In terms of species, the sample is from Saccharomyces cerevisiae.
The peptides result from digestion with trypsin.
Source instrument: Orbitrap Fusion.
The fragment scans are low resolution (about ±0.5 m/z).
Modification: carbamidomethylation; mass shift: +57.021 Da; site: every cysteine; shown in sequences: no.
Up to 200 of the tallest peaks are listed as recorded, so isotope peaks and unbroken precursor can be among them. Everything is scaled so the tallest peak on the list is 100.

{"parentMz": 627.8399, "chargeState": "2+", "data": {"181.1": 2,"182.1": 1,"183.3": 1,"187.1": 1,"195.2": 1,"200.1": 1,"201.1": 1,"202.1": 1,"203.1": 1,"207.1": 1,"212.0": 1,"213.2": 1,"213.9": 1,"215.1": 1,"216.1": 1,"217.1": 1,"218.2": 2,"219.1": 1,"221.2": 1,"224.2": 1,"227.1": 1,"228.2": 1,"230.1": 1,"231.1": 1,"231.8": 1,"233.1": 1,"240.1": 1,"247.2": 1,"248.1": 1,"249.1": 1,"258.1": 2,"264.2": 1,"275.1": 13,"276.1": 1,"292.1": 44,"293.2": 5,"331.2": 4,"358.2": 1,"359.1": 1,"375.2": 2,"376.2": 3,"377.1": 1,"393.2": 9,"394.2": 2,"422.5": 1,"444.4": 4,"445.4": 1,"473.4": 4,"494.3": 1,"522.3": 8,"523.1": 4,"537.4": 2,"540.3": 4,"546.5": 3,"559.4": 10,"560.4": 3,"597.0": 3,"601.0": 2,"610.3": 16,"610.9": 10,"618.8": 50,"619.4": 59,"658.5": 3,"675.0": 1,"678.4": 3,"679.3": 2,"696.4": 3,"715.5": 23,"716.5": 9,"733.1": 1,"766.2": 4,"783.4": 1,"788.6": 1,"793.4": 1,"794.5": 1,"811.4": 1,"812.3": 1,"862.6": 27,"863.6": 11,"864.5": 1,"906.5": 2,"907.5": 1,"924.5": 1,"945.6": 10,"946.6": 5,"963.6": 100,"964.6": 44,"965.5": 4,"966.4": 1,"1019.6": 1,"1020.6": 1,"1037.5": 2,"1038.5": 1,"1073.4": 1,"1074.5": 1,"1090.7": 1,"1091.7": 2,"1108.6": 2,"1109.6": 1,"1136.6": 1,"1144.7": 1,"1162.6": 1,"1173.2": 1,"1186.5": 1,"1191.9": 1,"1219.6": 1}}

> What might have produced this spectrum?
YQTFGVDILAK
Confidence: 99%

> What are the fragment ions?
* 963.6 = y9
* 618.8 = p-H2O++
* 292.1 = b2
* 964.6 = y9 M+1
* 862.6 = y8
* 715.5 = y7
* 275.1 = b2-NH3
* 863.6 = y8 M+1
* 945.6 = y9-H2O
* 559.4 = y5
* 716.5 = y7 M+1
* 393.2 = b3
* 522.3 = b4-H2O
* 540.3 = b4
* 473.4 = y9-H2O++
* 331.2 = y3
* 444.4 = y4
* 696.4 = b6
* 678.4 = b6-H2O
* 658.5 = y6
* 546.5 = y10++
* 560.4 = y5 M+1
* 376.2 = b3-NH3
* 375.2 = b3-H2O
* 537.4 = y10-H2O++
* 394.2 = b3 M+1
* 445.4 = y4 M+1
* 377.1 = b3-NH3 M+1

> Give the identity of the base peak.
Peak m/z 963.6 -> y9: the last 9 residues (TFGVDILAK), charge 1+.

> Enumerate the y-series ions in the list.
y3, y4, y5, y6, y7, y8, y9 and y10.